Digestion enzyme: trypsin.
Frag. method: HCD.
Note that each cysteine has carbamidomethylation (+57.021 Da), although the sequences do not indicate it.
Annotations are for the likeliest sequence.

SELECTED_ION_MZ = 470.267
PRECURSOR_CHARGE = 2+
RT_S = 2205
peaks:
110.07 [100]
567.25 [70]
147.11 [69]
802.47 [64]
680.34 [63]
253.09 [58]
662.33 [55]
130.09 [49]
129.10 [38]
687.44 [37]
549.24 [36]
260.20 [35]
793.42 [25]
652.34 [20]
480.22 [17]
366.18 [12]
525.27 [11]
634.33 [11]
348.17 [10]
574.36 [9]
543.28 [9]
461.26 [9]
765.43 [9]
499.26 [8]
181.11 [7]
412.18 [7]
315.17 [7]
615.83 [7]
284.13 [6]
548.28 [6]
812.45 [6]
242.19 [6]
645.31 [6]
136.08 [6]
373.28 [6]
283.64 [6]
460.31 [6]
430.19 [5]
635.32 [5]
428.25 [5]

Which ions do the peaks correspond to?
m/z 147.11: y1 +K
m/z 260.20: y2 +I
m/z 373.28: y3 +L
m/z 460.31: y4 +S
m/z 574.36: y5 +N
m/z 687.44: y6 +L
m/z 802.47: y7 +N(deam)
m/z 253.09: b2 +HN(deam)
m/z 366.18: b3 +L
m/z 480.22: b4 +N
m/z 567.25: b5 +S
m/z 284.13: b5^2
m/z 680.34: b6 +L
m/z 793.42: b7 +I
m/z 129.10: y1-H2O
m/z 130.09: y1-NH3
m/z 242.19: y2-H2O
m/z 348.17: b3-H2O
m/z 549.24: b5-H2O
m/z 662.33: b6-H2O
m/z 652.34: a6
m/z 765.43: a7
m/z 461.26: prec-H2O^2
m/z 315.17: int LNS
m/z 428.25: int LNSL
m/z 430.19: int N(deam)LNS
m/z 110.07: immonium H

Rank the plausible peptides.
HN(deam)LNSLIK
P(correct): 99%

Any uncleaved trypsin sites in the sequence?
No site was missed.